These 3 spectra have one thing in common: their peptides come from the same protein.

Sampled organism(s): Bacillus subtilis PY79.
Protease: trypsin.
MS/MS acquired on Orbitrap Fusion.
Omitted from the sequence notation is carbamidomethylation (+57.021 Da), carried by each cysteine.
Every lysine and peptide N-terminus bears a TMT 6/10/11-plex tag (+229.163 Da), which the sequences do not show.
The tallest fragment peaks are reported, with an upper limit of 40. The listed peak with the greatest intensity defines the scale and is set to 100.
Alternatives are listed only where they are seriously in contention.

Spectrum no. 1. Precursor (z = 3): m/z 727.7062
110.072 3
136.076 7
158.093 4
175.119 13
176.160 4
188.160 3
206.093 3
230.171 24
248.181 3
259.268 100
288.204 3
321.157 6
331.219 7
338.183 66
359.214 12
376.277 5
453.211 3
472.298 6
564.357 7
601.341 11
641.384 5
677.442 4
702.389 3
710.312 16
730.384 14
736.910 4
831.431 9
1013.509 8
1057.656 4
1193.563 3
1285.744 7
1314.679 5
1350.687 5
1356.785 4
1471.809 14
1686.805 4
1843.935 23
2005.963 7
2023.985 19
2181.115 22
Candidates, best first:
  ELEETPKADQEDYR 99%
Fragment ions:
110.072 3 unknown
136.076 7 imm Y
158.093 4 y1-NH3
175.119 13 y1
176.160 4 unknown
188.160 3 unknown
206.093 3 unknown
230.171 24 intact tag
248.181 3 unknown
259.268 100 unknown
288.204 3 unknown
321.157 6 y2-NH3
331.219 7 a1
338.183 66 y2
359.214 12 b1
376.277 5 unknown
453.211 3 y3
472.298 6 b2
564.357 7 unknown
601.341 11 b3
641.384 5 int. PKAD
677.442 4 unknown
702.389 3 a4
710.312 16 y5
730.384 14 b4
736.910 4 unknown
831.431 9 b5
1013.509 8 unknown
1057.656 4 unknown
1193.563 3 unknown
1285.744 7 b7
1314.679 5 unknown
1350.687 5 y9
1356.785 4 b8
1471.809 14 b9
1686.805 4 unknown
1843.935 23 b12
2005.963 7 unknown
2023.985 19 unknown
2181.115 22 p

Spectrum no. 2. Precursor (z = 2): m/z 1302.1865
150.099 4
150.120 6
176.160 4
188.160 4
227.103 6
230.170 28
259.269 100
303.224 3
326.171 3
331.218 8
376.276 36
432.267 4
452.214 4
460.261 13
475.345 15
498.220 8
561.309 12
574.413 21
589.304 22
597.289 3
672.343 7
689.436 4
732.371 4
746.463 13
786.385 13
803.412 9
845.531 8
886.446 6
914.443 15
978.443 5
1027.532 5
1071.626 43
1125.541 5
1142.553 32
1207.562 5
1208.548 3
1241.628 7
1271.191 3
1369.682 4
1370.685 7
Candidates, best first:
  TEEM(+15.99)NQIDVQVPEVGDVVK 99%
Fragment ions:
150.099 4 unknown
150.120 6 unknown
176.160 4 unknown
188.160 4 unknown
227.103 6 int. PE
230.170 28 intact tag
259.269 100 unknown
303.224 3 a1
326.171 3 int. VPE
331.218 8 b1
376.276 36 y1
432.267 4 a2
452.214 4 unknown
460.261 13 b2
475.345 15 y2
498.220 8 int. PEVGD
561.309 12 a3
574.413 21 y3
589.304 22 b3
597.289 3 int. PEVGDV
672.343 7 b4-CH4SO
689.436 4 y4
732.371 4 unknown
746.463 13 y5
786.385 13 b5-CH4SO
803.412 9 unknown
845.531 8 y6
886.446 6 unknown
914.443 15 b6-CH4SO
978.443 5 b6
1027.532 5 b7-CH4SO
1071.626 43 y8
1125.541 5 unknown
1142.553 32 b8-CH4SO
1207.562 5 unknown
1208.548 3 unknown
1241.628 7 b9-CH4SO
1271.191 3 unknown
1369.682 4 b10-CH4SO
1370.685 7 unknown

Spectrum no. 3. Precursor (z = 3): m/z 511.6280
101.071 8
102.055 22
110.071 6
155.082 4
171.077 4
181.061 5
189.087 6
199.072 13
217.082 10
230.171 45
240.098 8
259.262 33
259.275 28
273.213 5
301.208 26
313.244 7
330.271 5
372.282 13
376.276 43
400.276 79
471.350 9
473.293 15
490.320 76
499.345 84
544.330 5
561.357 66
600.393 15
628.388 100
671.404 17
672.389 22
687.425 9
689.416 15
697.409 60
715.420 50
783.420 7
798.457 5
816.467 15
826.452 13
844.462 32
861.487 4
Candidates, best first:
  AVVESEQANK 99%
Fragment ions:
101.071 8 imm Q
102.055 22 imm E
110.071 6 unknown
155.082 4 unknown
171.077 4 unknown
181.061 5 unknown
189.087 6 int. ES-CO
199.072 13 int. ES-H2O
217.082 10 int. ES
230.171 45 intact tag
240.098 8 unknown
259.262 33 unknown
259.275 28 unknown
273.213 5 a1
301.208 26 b1
313.244 7 unknown
330.271 5 unknown
372.282 13 a2
376.276 43 y1
400.276 79 b2
471.350 9 a3
473.293 15 y2-NH3
490.320 76 y2
499.345 84 b3
544.330 5 y3-NH3
561.357 66 y3
600.393 15 a4
628.388 100 b4
671.404 17 y4-H2O
672.389 22 y4-NH3
687.425 9 a5
689.416 15 y4
697.409 60 b5-H2O
715.420 50 b5
783.420 7 unknown
798.457 5 unknown
816.467 15 a6
826.452 13 b6-H2O
844.462 32 b6
861.487 4 unknown

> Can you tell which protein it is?
Small ribosomal subunit protein bS1 homolog (ypfD, P38494).

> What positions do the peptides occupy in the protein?
TEEMNQIDVQVPEVGDVVK (2-20), AVVESEQANK (168-177), ELEETPKADQEDYR (343-356).

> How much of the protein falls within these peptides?
43 of its 382 residues (11%).